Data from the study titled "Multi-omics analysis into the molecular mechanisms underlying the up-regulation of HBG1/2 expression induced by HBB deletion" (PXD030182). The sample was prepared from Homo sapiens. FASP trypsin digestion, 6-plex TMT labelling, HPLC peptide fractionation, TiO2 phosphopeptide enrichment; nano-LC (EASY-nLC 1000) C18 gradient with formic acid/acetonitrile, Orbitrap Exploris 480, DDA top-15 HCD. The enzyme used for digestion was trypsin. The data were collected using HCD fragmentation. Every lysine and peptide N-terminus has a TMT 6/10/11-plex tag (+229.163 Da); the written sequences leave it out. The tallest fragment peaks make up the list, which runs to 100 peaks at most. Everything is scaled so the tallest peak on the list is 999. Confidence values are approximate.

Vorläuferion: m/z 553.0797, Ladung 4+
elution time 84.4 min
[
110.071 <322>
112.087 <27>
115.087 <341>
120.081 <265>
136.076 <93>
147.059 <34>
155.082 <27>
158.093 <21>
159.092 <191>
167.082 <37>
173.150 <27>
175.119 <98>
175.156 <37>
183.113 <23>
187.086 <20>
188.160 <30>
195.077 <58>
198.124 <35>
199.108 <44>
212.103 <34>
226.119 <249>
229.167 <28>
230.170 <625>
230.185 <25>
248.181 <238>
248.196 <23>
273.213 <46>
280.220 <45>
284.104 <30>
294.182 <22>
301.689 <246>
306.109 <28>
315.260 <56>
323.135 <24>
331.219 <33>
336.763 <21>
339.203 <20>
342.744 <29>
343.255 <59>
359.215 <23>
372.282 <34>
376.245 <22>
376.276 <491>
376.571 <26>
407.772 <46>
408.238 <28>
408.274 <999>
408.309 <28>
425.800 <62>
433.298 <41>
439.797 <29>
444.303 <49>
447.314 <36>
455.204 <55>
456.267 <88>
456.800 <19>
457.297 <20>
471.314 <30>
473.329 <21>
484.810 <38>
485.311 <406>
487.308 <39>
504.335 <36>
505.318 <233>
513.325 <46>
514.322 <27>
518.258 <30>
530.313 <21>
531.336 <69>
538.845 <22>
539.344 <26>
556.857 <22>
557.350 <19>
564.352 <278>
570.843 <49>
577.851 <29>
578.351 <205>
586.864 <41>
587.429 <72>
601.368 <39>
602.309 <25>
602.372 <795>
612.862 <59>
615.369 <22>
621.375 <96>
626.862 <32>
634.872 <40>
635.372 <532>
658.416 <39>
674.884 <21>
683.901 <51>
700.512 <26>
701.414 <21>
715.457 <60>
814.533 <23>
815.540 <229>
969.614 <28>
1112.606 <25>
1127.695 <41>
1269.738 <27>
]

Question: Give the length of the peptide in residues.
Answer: 13 residues long.

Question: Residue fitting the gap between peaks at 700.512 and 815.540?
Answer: They sit 115.028 apart, and that matches aspartate (D) (residue mass 115.027).

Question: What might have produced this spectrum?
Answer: KLDPGWNPQIPEK
Posterior probability: 99%
Other candidates: none close

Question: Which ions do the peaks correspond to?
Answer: 376.28 = y1 +K, 505.32 = y2 +E, 602.37 = y3 +P, 301.69 = y3(2+), 715.46 = y4 +I, 587.43 = b1 +K, 700.51 = b2 +L, 815.54 = b3 +D, 408.27 = b3(2+), 456.80 = b4(2+) +P, 969.61 = b5 +G, 485.31 = b5(2+), 578.35 = b6(2+) +W, 1269.74 = b7 +N, 635.37 = b7(2+), 683.90 = b8(2+) +P, 487.31 = y2-H2O, 626.86 = b7-NH3(2+), 155.08 = internal PG, 198.12 = internal PQ-CO, 212.10 = internal NP, 226.12 = internal PQ, 339.20 = internal PQI, 455.20 = internal PGWN, 159.09 = W immonium, 230.17 = intact tag

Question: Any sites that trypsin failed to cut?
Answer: 1 in total, after K1.